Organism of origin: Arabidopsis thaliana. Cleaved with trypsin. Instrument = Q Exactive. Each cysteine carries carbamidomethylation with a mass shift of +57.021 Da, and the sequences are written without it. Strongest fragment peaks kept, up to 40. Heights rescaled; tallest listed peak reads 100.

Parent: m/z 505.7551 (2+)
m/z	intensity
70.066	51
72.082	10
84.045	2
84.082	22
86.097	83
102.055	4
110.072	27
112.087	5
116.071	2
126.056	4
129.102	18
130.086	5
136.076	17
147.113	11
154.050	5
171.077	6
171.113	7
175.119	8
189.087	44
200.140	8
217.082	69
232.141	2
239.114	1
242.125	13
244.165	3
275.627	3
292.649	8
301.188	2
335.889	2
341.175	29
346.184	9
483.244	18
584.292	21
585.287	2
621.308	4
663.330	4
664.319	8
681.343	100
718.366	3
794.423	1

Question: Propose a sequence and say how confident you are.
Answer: SEIPTHNGR
Probability: 0.99
Runners-up: nothing close

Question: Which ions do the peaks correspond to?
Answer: 175.119: y1, 232.141: y2, 346.184: y3, 483.244: y4, 242.125: y4++, 584.292: y5, 292.649: y5++, 681.343: y6, 341.175: y6++, 794.423: y7, 217.082: b2, 663.330: y6-H2O, 664.319: y6-NH3, 189.087: a2, 239.114: int(TH), 70.066: Imm-P, 84.045: Imm-E-H2O, 86.097: Imm-L/I, 102.055: Imm-E, 110.072: Imm-H, 112.087: Imm-R-NH3

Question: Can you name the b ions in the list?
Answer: b2.

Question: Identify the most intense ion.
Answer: It is y6 at m/z 681.343: the last 6 residues (PTHNGR), charge 1+.